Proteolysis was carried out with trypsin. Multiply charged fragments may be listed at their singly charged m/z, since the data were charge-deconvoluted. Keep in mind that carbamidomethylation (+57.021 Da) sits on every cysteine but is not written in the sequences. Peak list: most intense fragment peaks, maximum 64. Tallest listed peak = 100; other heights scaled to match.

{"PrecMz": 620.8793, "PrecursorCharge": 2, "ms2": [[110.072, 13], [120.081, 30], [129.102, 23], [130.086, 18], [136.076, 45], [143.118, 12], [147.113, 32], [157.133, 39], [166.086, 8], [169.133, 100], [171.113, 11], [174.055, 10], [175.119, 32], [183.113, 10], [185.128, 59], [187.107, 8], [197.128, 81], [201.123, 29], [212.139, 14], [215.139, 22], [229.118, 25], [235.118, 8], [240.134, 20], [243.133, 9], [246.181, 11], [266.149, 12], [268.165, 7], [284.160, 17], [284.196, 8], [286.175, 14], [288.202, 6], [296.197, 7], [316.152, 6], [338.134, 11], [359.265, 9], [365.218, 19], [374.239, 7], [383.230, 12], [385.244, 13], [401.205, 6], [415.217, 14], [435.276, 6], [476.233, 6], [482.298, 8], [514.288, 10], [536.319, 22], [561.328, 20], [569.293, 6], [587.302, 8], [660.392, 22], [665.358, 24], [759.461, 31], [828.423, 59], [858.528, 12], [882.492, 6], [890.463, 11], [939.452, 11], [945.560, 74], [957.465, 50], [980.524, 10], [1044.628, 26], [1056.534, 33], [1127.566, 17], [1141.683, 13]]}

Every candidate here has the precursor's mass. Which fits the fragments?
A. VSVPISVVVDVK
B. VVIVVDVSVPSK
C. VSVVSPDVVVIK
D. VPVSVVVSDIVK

D: VPVSVVVSDIVK.

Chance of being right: 0.99
Peak annotations:
129.102 → y1-H2O+
130.086 → y1-NH3+
147.113 → y1+
169.133 → a2+
197.128 → b2+
246.181 → y2+
266.149 → internal PVS-H2O
268.165 → internal VSV-H2O
284.160 → internal PVS
286.175 → internal VSV
296.197 → b3+
316.152 → internal SDI
359.265 → y3+
365.218 → b4-H2O+
383.230 → b4+
385.244 → internal VSVV
401.205 → internal VVSD
415.217 → internal VSDI
482.298 → b5+
561.328 → y5+
660.392 → y6+
759.461 → y7+
858.528 → y8+
882.492 → b9+
945.560 → y9+
1044.628 → y10+
1141.683 → y11+